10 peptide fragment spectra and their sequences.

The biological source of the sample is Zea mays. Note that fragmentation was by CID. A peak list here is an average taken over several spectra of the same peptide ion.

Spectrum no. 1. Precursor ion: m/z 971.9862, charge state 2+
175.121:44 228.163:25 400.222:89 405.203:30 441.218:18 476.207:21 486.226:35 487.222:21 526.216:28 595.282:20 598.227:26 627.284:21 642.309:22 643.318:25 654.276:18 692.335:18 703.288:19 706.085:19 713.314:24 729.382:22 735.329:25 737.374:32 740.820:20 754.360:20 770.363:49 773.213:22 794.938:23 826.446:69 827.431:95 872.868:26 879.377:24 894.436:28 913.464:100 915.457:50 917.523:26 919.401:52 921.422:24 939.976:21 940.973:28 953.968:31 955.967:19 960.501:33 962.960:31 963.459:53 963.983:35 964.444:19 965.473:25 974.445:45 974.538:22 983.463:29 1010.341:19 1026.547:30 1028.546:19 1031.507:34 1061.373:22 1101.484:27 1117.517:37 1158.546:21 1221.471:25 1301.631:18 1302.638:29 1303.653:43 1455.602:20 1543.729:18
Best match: VGSQNGVQM[Oxidation]LSPSEIPQR (high)
Chemical formula: C80H135N25O29S
Source protein: 4-hydroxy-7-methoxy-3-oxo-3,4-dihydro-2H-1,4-benzoxazin-2-yl glucoside beta-D-glucosidase 1, chloroplastic (GLU1, P49235)
Annotation:
ion	m/z
y1	175.121
y3	400.222
int(QM[Oxidation]LS)	476.207
b5	486.226
b5 isotope	487.222
b6-NH3	526.216
b7	642.309
y12-NH3^2+	692.335
y6	729.382
b8	770.363
y7	826.446
y8	913.464
precursor-CH4SO^2+	939.976
precursor-H2O^2+	962.960
precursor-NH3^2+	963.459
y9	1026.547
b11	1117.517
b13	1301.631
b15	1543.729

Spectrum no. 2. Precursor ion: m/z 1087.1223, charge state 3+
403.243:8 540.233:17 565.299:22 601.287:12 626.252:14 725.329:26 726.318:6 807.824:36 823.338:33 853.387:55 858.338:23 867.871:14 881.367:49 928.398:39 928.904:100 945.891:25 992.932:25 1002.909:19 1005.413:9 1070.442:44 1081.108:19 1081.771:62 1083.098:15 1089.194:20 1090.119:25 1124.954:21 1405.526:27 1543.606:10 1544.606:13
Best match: YPFMSMTSC[Carbamidomethyl]GNQPLFQDGQGC[Carbamidomethyl]GAC[Carbamidomethyl]YQVR (fairly high)
Chemical formula: C137H203N39O44S5
Annotation:
ion	m/z
y4	565.299
int(PLFQD)	601.287
b5	626.252
y5	725.329
y14^2+	823.338
y7	853.387
b7	858.338
y16^2+	928.398
y9	1070.442
precursor-H2O^3+	1081.108

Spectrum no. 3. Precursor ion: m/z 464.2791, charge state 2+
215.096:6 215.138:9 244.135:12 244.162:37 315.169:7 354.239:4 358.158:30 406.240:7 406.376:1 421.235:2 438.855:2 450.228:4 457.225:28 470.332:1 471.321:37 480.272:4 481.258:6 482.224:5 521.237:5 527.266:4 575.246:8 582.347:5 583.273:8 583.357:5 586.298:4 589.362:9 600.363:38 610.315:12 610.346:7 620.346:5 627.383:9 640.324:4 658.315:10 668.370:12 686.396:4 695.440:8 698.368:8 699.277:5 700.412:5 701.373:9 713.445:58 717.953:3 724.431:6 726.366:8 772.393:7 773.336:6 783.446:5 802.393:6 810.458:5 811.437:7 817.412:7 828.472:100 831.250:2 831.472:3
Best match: VDLEVKPK (high)
Chemical formula: C42H74N10O13
Annotation:
ion	m/z
b2	215.096
y2	244.162
y3-H2O	354.239
int(DLE)	358.158
b4	457.225
y4	471.321
y5-H2O	582.347
y5	600.363
y6-H2O	695.440
y6	713.445
y7-H2O	810.458
y7-NH3	811.437
y7	828.472

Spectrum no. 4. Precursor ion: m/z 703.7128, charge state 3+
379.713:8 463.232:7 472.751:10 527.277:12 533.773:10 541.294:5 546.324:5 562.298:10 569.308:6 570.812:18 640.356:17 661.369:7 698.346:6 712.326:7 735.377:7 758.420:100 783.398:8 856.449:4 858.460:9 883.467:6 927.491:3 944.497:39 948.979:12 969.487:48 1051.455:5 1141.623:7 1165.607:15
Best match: VLGEQIGSGQPVWPVVIHGH (fairly high)
Chemical formula: C97H149N27O26
Annotation:
ion	m/z
y7^2+	379.713
y4	463.232
y8^2+	472.751
b5	527.277
y5	562.298
y10^2+	570.812
b6	640.356
y6	661.369
y13-NH3^2+	698.346
y14^2+	735.377
y7	758.420
y15-NH3^2+	783.398
y8	944.497
y18^2+	948.979
b10	969.487
b12	1165.607

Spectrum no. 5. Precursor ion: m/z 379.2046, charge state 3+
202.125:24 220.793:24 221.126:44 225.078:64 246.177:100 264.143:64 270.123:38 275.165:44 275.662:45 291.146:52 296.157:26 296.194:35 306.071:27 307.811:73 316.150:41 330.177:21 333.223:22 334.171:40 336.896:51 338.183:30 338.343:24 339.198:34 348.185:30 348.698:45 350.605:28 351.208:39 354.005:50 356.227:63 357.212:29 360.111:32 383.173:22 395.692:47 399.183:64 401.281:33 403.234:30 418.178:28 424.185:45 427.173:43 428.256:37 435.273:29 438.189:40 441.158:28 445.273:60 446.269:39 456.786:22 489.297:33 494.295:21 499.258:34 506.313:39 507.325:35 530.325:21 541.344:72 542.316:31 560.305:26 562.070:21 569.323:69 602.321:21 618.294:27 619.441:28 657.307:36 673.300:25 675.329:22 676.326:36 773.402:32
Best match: VTFLDDAQVK (high)
Chemical formula: C51H82N12O17
Annotation:
ion	m/z
y2	246.177
b3-H2O	330.177
b3	348.185
y3-H2O	356.227
y3-NH3	357.212
y4-NH3	428.256
y4	445.273
y5	560.305
y6-H2O	657.307
b6-H2O	673.300
y6	675.329

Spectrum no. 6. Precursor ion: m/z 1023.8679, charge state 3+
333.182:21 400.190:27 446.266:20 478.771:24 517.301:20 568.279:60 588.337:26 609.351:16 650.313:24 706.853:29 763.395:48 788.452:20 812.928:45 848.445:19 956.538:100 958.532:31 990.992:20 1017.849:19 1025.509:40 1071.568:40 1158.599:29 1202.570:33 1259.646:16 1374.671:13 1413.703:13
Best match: WAAAPAPPPEDVPILVADTSDPASLAALASR (fairly high)
Chemical formula: C138H217N35O44
Annotation:
ion	m/z
y3	333.182
b4	400.190
y4	446.266
y10^2+	478.771
y5	517.301
b6	568.279
y6	588.337
int(PILVAD)	609.351
y8	788.452
y10	956.538
precursor-H2O^3+	1017.849
y11	1071.568
y12	1158.599
b12	1202.570
y13	1259.646
y14	1374.671

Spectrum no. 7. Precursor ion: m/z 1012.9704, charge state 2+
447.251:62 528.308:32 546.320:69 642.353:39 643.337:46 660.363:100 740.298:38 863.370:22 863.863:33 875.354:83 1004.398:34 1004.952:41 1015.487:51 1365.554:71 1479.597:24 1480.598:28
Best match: VSIFVNPYTEPDEEEEK (fairly high)
Chemical formula: C90H133N19O34
Annotation:
ion	m/z
b4	447.251
b5-H2O	528.308
b5	546.320
b6-H2O	642.353
b6-NH3	643.337
b6	660.363
y12^2+	740.298
y14^2+	863.370
y14^2+ isotope	863.863
y7	875.354
y8	1004.398
y11	1365.554
y12	1479.597
y12 isotope	1480.598

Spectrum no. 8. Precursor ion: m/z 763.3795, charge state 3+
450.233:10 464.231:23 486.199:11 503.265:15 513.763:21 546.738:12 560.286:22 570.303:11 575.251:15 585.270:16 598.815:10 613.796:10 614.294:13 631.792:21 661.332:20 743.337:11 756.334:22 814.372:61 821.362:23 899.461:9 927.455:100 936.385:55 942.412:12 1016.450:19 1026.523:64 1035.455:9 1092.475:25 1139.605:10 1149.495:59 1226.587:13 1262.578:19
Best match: YQGHVSAALVLGGVDC[Carbamidomethyl]TGPHLH (high)
Chemical formula: C100H154N30O30S
Annotation:
ion	m/z
b9^2+	464.231
b4	486.199
y4	503.265
b10^2+	513.763
y10^2+	546.738
y5	560.286
b11^2+	570.303
y11^2+	575.251
b5	585.270
b12^2+	598.815
y12^2+	631.792
y6	661.332
b7	743.337
b8	814.372
y7	821.362
a9	899.461
b9	927.455
y8	936.385
b10	1026.523
y9	1035.455
y10	1092.475
b11	1139.605
y11	1149.495
y12	1262.578

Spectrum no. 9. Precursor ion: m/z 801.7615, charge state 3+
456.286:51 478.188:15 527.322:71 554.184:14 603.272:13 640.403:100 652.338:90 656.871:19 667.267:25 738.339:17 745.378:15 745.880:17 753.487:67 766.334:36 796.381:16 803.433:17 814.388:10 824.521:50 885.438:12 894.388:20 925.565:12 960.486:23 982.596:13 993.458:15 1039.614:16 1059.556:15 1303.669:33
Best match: YDSGMLVGAVGLGGSGGTALIAPALR (high)
Chemical formula: C105H175N29O33S
Annotation:
ion	m/z
y4	456.286
y5	527.322
b5	554.184
y6	640.403
b6	667.267
a7	738.339
y7	753.487
b7	766.334
y8	824.521
b9	894.388
y9	925.565
y10	982.596
b10	993.458
y11	1039.614

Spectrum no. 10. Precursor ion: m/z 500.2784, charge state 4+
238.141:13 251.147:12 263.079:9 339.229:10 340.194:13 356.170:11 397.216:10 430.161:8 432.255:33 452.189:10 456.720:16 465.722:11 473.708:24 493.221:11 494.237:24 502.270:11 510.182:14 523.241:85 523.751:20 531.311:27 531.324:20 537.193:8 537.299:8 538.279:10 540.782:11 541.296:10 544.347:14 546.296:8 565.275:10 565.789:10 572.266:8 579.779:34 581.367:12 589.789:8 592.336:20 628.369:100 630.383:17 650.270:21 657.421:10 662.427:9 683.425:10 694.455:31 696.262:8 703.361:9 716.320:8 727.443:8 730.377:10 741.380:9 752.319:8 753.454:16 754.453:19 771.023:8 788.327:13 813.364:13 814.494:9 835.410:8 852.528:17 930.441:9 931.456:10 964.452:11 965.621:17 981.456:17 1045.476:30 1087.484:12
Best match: VHLWHGAEDLIVPVGLSR (fairly high)
Chemical formula: C92H144N26O24
Annotation:
ion	m/z
y4	432.255
b8-H2O^2+	456.720
b8^2+	465.722
b9^2+	523.241
b9^2+ isotope	523.751
y5	531.324
b10^2+	579.779
y6	628.369
y7	727.443
b6	730.377
b8	930.441
b8 isotope	931.456
b9	1045.476